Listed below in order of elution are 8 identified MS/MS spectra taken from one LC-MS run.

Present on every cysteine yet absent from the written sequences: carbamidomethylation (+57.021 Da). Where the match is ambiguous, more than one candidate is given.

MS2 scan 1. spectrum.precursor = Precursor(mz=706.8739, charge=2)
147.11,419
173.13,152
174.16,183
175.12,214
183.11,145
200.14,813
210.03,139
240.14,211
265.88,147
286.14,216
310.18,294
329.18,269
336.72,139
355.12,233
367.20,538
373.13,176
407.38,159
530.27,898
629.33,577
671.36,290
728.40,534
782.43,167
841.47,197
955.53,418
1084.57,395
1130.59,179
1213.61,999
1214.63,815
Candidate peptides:
1) AKEENLVVYGYK 0.99
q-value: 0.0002
Ions assigned:
147.11: y_1 +K
310.18: y_2 +Y
367.20: y_3 +G
530.27: y_4 +Y
629.33: y_5 +V
728.40: y_6 +V
955.53: y_8 +NL
1084.57: y_9 +E
1213.61: y_10 +E
671.36: y_11^2 +K
200.14: b_2 +AK
329.18: b_3 +E
183.11: b_2-NH3

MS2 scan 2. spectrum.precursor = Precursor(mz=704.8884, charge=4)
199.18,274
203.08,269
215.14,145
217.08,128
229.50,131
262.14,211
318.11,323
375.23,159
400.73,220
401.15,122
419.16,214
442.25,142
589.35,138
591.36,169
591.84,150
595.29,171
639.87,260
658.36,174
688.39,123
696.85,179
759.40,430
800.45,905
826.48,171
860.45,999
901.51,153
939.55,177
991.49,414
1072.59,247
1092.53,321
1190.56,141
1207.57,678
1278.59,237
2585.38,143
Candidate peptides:
1) LLDKINEIKNPPPANSGNTPNTLLDK 0.90
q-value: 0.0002
Ions assigned:
262.14: y_2 +DK
375.23: y_3 +L
589.35: y_5 +TL
800.45: y_7 +PN
400.73: y_7^2
901.51: y_8 +T
826.48: b_7
939.55: b_8 +I
591.36: b_10^2 +KN
639.87: b_11^2 +P
688.39: b_12^2 +P
442.25: y_8-H2O^2
199.18: a_2
Probable second peptide in the scan: MADTMTENDLLR (2+), giving b_2 203.08, b_3 318.11, y_6 759.40, y_7 860.45, y_8 991.49, y_9 1092.53, y_10 1207.57

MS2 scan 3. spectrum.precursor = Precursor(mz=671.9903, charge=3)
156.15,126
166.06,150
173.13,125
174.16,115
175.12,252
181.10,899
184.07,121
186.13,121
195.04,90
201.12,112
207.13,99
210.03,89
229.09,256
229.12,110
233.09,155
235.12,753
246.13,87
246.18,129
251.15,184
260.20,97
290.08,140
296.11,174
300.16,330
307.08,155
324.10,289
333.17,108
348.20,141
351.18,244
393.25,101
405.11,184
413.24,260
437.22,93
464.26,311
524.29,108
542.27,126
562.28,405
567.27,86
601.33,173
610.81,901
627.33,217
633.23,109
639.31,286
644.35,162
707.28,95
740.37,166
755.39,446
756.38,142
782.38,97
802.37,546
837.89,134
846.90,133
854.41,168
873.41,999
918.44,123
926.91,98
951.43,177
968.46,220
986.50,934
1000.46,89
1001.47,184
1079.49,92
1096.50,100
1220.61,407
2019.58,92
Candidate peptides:
1) NVHLYQYQNNTDMFVK 0.99
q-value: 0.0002
Ions assigned:
246.18: y_2 +VK
393.25: y_3 +F
524.29: y_4 +M
639.31: y_5 +D
740.37: y_6 +T
854.41: y_7 +N
968.46: y_8 +N
1096.50: y_9 +Q
351.18: b_3 +NVH
464.26: b_4 +L
627.33: b_5 +Y
755.39: b_6 +Q
918.44: b_7 +Y
951.43: y_8-NH3
1079.49: y_9-NH3
333.17: b_3-H2O
186.13: a_2
542.27: int. HLYQ
Probable second peptide in the scan: YCEDLDPHLAYTAYER (3+), giving y_1 175.12, b_2 324.10, y_6 802.37, y_7 873.41, y_8 986.50, y_10 1220.61

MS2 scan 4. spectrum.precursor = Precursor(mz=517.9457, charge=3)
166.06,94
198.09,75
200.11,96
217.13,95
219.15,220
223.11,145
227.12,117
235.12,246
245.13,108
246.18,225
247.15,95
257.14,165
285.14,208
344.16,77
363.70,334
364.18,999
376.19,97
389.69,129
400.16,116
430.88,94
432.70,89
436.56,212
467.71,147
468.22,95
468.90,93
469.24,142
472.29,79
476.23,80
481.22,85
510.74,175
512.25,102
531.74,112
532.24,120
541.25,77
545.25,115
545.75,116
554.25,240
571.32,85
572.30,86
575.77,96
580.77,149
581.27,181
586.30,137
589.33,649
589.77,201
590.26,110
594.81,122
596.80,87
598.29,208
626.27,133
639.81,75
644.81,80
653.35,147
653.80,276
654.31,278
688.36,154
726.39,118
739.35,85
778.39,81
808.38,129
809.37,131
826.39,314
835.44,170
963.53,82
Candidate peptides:
1) VFINDKFSESIPR 0.90
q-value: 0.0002
Ions assigned:
472.29: y_4
688.36: y_6 +SE
835.44: y_7 +F
963.53: y_8 +K
596.80: y_10^2 +ND
653.35: y_11^2 +I
247.15: b_2 +VF
575.77: b_10-NH3^2
219.15: a_2

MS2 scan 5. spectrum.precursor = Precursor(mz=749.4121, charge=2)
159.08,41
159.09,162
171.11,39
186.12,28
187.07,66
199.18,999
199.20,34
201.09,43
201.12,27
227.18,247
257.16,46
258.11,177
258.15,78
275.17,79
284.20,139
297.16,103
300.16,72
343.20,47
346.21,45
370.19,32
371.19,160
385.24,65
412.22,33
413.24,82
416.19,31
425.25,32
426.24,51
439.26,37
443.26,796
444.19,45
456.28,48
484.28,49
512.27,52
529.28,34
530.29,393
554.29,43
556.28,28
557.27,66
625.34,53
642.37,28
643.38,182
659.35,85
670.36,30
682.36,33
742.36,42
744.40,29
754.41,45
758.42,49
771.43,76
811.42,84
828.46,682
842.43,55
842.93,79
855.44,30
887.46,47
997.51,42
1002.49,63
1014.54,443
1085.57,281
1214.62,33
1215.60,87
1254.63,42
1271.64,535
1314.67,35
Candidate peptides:
1) LIGEAWGQLSPAQK 0.99
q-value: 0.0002
Ions assigned:
275.17: y_2 +QK
346.21: y_3 +A
443.26: y_4 +P
530.29: y_5 +S
643.38: y_6 +L
771.43: y_7 +Q
828.46: y_8 +G
1014.54: y_9 +W
1085.57: y_10 +A
1214.62: y_11 +E
1271.64: y_12 +G
227.18: b_2 +LI
284.20: b_3 +G
413.24: b_4 +E
484.28: b_5 +A
670.36: b_6 +W
855.44: b_8 +GQ
257.16: y_2-H2O
258.15: y_2-NH3
425.25: y_4-H2O
426.24: y_4-NH3
754.41: y_7-NH3
811.42: y_8-NH3
997.51: y_9-NH3
1254.63: y_12-NH3
199.18: a_2
385.24: a_4
456.28: a_5
642.37: a_6
159.08: int. GE-CO
171.11: int. IG
187.07: int. GE
201.09: int. EA
201.12: int. LS
258.11: int. GEA
297.16: int. PAQ
300.16: int. IGE
371.19: int. IGEA
444.19: int. GEAW
159.09: imm(W)

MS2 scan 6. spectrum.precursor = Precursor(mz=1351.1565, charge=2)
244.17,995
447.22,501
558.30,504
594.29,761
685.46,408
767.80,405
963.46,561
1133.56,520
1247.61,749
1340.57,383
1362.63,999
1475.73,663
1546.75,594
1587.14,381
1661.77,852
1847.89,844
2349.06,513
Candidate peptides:
1) LYTSFIESVDALDNGINQYEGQPK 0.90
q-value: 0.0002
Ions assigned:
244.17: y_2 +PK
963.46: y_8
1133.56: y_10 +GI
1247.61: y_11 +N
1362.63: y_12 +D
1475.73: y_13 +L
1546.75: y_14 +A
1661.77: y_15 +D
1847.89: y_17 +SV
447.22: b_4-H2O
594.29: b_5-H2O

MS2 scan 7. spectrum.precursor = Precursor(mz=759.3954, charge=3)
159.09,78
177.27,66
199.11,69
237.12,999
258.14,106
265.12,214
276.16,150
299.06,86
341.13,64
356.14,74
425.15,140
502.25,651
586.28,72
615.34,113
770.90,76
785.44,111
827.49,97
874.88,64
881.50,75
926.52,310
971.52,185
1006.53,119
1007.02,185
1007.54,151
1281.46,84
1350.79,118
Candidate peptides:
1) TYCPTINVDKLWGLLPEEK 0.90
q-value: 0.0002
Ions assigned:
276.16: y_2 +EK
502.25: y_4 +PE
615.34: y_5 +L
785.44: y_7 +GL
971.52: y_8 +W
926.52: y_16^2
1006.53: y_17^2 +C
265.12: b_2 +TY
425.15: b_3 +C
258.14: y_2-H2O
237.12: a_2
199.11: int. PT
159.09: imm(W)

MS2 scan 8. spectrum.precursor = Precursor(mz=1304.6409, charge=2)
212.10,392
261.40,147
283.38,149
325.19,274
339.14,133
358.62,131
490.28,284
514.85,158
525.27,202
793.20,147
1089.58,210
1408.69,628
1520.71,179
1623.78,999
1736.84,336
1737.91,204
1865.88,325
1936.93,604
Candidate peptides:
1) FAEPNIAEISQGFDQETAAVIMAR 0.90
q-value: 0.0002
Ions assigned:
490.28: y_4
1089.58: y_10
1408.69: y_13 +GFD
1623.78: y_15 +SQ
1736.84: y_16 +I
1865.88: y_17 +E
1936.93: y_18 +A
212.10: int. PN
325.19: int. PNI
525.27: int. PNIAE

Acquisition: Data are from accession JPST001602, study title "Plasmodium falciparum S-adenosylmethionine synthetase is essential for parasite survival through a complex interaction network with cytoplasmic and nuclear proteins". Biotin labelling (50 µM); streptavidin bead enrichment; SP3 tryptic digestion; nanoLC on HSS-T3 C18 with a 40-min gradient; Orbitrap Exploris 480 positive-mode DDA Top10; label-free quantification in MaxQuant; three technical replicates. The digesting enzyme was trypsin. Note that fragmentation was by HCD.